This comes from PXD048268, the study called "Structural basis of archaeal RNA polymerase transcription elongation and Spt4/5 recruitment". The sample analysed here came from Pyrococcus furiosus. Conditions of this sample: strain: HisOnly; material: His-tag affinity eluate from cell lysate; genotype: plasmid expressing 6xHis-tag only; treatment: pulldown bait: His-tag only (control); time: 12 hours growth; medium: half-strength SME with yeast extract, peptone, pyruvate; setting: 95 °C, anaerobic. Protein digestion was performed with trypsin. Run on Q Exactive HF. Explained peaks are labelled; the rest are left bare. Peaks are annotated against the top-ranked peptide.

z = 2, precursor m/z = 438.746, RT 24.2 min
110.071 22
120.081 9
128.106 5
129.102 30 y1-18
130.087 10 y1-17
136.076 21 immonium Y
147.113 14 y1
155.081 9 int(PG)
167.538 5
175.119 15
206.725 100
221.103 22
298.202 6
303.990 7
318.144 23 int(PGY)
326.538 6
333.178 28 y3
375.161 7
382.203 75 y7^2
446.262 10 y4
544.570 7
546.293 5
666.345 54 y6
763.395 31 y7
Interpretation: IPGYLGEK - 99%
Mods: none | Calculated monoisotopic mass: 875.4753 Da | Matched intensity: 58% | Cleavages seen: 5 of 7 | Organism: Pyrococcus furiosus | Observed mass: 875.477 Da | Order taken from the database: G3-Y4, G6-E7